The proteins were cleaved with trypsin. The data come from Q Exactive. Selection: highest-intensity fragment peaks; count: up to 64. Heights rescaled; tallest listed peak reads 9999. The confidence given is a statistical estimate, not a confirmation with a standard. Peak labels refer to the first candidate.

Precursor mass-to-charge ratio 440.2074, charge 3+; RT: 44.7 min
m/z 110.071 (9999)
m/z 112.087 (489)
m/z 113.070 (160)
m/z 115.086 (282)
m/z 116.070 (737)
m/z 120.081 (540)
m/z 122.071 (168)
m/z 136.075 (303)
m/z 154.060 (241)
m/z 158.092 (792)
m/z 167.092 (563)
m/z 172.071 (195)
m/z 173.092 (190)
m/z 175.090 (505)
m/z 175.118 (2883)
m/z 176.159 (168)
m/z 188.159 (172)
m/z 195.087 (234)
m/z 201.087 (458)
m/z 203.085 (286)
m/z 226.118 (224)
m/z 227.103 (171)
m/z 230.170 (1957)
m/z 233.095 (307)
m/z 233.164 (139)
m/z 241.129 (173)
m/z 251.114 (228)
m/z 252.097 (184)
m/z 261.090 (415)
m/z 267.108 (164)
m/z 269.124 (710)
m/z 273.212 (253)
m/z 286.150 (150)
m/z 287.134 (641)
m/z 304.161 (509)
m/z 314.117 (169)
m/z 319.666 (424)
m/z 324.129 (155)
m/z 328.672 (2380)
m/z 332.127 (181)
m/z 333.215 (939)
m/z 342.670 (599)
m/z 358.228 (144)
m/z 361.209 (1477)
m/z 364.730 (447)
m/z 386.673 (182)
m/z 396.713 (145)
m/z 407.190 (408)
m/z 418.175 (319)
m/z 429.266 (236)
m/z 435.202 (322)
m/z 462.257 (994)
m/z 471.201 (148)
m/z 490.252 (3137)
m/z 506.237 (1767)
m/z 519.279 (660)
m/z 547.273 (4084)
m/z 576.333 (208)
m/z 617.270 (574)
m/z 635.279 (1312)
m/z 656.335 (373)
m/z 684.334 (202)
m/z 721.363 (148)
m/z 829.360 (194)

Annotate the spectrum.
* 175.118 = y1
* 304.161 = y2
* 435.202 = y3
* 506.237 = y4
* 635.279 = y5
* 386.673 = y6(2+)
* 829.360 = y7
* 361.209 = b1
* 490.252 = b2
* 547.273 = b3
* 684.334 = b4
* 342.670 = b4(2+)
* 407.190 = b5(2+)
* 158.092 = y1-NH3
* 286.150 = y2-H2O
* 287.134 = y2-NH3
* 418.175 = y3-NH3
* 617.270 = y5-H2O
* 333.215 = a1
* 462.257 = a2
* 519.279 = a3
* 656.335 = a4
* 167.092 = int(GH-CO)
* 173.092 = int(EA-CO)
* 175.090 = int(AM-CO)
* 195.087 = int(GH)
* 201.087 = int(EA)
* 203.085 = int(AM)
* 233.095 = int(ME-CO)
* 261.090 = int(ME)
* 267.108 = int(HE)
* 314.117 = int(EAM-H2O)
* 324.129 = int(EGH)
* 332.127 = int(EAM)
* 110.071 = Imm-H
* 112.087 = Imm-R-NH3
* 230.170 = intact tag

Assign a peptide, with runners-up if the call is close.
[TMT6plex]-MEGHEAMER
Assignment confidence: 99%